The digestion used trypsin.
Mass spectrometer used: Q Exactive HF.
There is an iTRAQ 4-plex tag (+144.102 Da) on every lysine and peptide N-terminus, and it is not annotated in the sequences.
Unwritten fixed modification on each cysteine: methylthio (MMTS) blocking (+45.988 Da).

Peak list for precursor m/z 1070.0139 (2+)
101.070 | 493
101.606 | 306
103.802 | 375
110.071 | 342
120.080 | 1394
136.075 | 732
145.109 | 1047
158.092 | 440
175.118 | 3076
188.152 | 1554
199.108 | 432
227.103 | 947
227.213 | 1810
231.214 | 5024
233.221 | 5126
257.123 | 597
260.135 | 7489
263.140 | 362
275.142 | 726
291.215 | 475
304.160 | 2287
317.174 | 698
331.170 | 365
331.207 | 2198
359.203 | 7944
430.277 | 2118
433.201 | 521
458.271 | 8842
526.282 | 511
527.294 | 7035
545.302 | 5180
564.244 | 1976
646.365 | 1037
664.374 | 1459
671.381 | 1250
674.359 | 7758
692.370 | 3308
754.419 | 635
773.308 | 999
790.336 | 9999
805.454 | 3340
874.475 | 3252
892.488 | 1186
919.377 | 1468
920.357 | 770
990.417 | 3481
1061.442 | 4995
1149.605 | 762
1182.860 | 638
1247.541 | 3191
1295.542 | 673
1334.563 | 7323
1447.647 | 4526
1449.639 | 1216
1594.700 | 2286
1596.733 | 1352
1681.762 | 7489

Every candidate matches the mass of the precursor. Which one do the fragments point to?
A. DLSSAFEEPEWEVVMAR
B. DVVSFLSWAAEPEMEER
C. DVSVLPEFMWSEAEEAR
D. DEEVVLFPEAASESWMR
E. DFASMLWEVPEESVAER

Final answer: B, DVVSFLSWAAEPEMEER. Number of matched b and y ions: 2 for A, 20 for B, 5 for C, 2 for D and 3 for E.

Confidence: confident
Ion assignments:
120.080,F immonium
145.109,cleaved tag
158.092,y1-NH3
175.118,y1
199.108,int(EP-CO)
227.103,int(EP)
260.135,b1
304.160,y2
331.207,a2
359.203,b2
430.277,a3
433.201,y3
458.271,b3
527.294,b4-H2O
545.302,b4
564.244,y4
664.374,a5
674.359,b5-H2O
692.370,b5
773.308,y6-NH3
790.336,y6
805.454,b6
874.475,b7-H2O
892.488,b7
919.377,y7
990.417,y8
1061.442,y9
1149.605,b9
1247.541,y10
1334.563,y11
1447.647,y12
1594.700,y13